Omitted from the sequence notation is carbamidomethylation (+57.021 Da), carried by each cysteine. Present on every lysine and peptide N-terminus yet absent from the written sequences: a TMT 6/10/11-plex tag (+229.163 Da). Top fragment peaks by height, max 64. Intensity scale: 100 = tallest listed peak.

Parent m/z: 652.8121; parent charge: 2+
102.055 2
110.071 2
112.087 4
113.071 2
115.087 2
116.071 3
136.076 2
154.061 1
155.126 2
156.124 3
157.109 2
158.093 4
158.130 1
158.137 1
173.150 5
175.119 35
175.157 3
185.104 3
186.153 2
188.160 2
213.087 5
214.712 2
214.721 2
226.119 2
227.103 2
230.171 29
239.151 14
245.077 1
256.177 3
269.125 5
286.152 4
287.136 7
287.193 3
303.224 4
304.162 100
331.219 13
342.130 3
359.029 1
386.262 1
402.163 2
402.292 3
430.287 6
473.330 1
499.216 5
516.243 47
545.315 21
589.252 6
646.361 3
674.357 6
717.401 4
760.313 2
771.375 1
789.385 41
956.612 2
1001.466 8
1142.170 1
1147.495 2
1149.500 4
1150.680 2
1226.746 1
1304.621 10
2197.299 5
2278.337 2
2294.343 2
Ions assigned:
E immonium: 102.055
R-NH3 immonium: 112.087
y_1-H2O+: 157.109
y_1-NH3+: 158.093
y_1+: 175.119
internal DP: 213.087
cleaved tag: 230.171
internal DE: 245.077
y_2-H2O+: 286.152
y_2-NH3+: 287.136
a_1+: 303.224
y_2+: 304.162
b_1+: 331.219
internal EDP: 342.130
y_3-NH3+: 402.163
a_2+: 402.292
b_2+: 430.287
y_4-NH3+: 499.216
y_4+: 516.243
b_3+: 545.315
a_4+: 646.361
b_4+: 674.357
y_6+: 760.313
b_5-H2O+: 771.375
b_5+: 789.385
b_7+: 1001.466
prec+: 1304.621
Top candidate: TVDEDPDER - very high, 99%
Intensity explained: 79%
Bonds covered: 7 of 8
Protein: Cyclic AMP-dependent transcription factor ATF-7 (ATF7, P17544)
Location: 326-334
Organism: Homo sapiens
Measured neutral mass: 1303.610 Da

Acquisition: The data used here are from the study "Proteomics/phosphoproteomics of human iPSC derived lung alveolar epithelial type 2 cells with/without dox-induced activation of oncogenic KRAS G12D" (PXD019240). Taxonomy: Homo sapiens. Recorded for this sample: strain: iPSC line with NKX2-1 GFP and SFTPC tdTomato reporters; material: iPSC-derived alveolar epithelial type 2 cells; genotype: doxycycline-inducible KRAS G12D in AAVS1; extract: whole proteome; tmt mix: doxycycline vs vehicle. Digestion: trypsin. The data come from Q Exactive HF-X. Peaks come from MaxQuant's processed lists, in which most multiply charged fragments are given as 1+.